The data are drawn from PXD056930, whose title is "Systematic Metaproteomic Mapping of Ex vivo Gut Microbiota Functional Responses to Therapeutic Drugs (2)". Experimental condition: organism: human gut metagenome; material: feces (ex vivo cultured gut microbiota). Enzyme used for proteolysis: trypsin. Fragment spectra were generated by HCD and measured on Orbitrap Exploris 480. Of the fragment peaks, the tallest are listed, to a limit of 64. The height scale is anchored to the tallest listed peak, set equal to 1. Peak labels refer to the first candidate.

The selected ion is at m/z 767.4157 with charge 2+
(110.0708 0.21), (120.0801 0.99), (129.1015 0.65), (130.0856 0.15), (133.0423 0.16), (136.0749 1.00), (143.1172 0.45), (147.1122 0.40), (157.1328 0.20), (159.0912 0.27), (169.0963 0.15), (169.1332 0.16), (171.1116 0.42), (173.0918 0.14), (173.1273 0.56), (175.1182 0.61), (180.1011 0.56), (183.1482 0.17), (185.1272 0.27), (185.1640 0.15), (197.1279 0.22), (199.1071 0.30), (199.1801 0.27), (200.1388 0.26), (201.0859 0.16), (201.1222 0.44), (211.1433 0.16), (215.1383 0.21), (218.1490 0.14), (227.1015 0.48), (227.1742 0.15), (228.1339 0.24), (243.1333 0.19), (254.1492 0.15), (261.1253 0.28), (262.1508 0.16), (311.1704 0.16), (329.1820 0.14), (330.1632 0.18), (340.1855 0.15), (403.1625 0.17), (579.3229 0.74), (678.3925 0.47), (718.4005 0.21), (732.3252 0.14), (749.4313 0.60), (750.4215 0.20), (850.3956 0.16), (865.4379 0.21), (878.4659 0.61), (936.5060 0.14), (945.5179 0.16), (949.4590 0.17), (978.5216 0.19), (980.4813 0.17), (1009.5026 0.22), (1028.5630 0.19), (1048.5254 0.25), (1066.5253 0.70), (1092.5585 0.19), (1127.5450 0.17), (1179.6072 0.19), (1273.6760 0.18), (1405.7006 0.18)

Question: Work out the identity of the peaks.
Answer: [(175.1182, "y1"), (262.1508, "y2"), (718.4005, "y6"), (865.4379, "y7"), (978.5216, "y8"), (1092.5585, "y9"), (171.1116, "b2"), (329.1820, "b4"), (1028.5630, "y9-CH4SO"), (254.1492, "b3-H2O"), (311.1704, "b4-H2O"), (143.1172, "a2")]

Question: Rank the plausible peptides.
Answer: GLTGLNLM[Oxidation]TILESR
Probability correct: 0.99
Probable second peptide in the scan: SIEC[Carbamidomethyl]IEYPELGMEAVYQIR (3+), giving b2 201.1222, b3 330.1632, y4 579.3229, y5 678.3925, y7 878.4659, y8 1009.5026, y9 1066.5253, y10 1179.6072, y12 1405.7006